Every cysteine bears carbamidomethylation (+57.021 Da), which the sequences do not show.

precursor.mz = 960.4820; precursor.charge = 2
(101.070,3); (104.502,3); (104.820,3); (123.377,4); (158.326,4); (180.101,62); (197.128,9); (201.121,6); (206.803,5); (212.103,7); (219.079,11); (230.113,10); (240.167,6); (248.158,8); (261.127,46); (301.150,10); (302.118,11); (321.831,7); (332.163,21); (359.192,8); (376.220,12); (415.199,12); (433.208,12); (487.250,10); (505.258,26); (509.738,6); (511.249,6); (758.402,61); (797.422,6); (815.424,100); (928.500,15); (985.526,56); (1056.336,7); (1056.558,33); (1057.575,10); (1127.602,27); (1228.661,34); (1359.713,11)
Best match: LM(+15.99)ATQMTAAGLGPGVEQTK, 99%
Modified residues: oxidation on M2; Chemical formula: C80H138N22O28S2; Monoisotopic mass: 1918.9492 Da; Error: +0.1 ppm; Bond coverage: 14 of 18; Order not fixed by the main ion series: L1-M2, P13-V15, T18-K19
Peaks accounted for:
imm. Q 101.070
b2-CH4SO 197.128
int(GPG) 212.103
int(M(+15.99)A) 219.079
int(TQ) 230.113
y2 248.158
b2 261.127
int(ATQ) 301.150
b3 332.163
y3-NH3 359.192
y3 376.220
b4-H2O 415.199
b4 433.208
y4-H2O 487.250
y4 505.258
int(PGVEQ) 511.249
y7 758.402
y8-H2O 797.422
y8 815.424
y9 928.500
y10 985.526
y11 1056.558
y12 1127.602
y13 1228.661
y14 1359.713

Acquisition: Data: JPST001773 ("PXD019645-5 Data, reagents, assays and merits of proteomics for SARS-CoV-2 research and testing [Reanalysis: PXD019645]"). Enzymatic digestion was performed using trypsin. The experiment used Orbitrap Fusion Lumos as its mass spectrometer.